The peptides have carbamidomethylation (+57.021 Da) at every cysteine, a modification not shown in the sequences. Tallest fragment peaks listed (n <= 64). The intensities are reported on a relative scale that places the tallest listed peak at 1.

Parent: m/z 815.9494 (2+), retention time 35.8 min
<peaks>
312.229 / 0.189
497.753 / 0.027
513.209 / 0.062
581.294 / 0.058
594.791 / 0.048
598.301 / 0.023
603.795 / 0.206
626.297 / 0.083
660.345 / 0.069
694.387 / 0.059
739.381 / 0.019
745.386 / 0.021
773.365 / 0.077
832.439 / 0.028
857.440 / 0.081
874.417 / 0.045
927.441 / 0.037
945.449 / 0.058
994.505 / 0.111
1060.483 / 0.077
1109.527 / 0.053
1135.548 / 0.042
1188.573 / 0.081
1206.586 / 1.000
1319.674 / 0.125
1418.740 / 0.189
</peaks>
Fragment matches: 581.294 -> y5, 694.387 -> y6, 857.440 -> y7, 994.505 -> y8, 497.753 -> y8(2+), 1109.527 -> y9, 1206.586 -> y10, 603.795 -> y10(2+), 1319.674 -> y11, 660.345 -> y11(2+), 1418.740 -> y12, 312.229 -> b3, 1188.573 -> y10-18, 594.791 -> y10-18(2+), 513.209 -> int(PDHY), 626.297 -> int(PDHYI), 773.365 -> int(PDHYIF)
Best hit: IVVIPDHYIFTADK, probability 99%
PTMs: none
Error: +4.7 ppm
Cleavages seen: 8 of 13
Measured neutral mass: 1629.884 Da
Order not fixed by the main ion series: I1-V2, F10-K14

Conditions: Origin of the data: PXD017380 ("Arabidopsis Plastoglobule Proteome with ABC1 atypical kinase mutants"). In terms of species, the sample is from Arabidopsis thaliana. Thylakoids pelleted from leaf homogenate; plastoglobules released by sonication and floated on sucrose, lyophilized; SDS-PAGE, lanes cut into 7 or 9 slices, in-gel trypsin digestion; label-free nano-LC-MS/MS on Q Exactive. Recorded for this sample: strain: Col-0; time: 2.5 weeks growth; medium: soil, 16 hour photoperiod. Protein cleavage by trypsin. Source instrument: Q Exactive.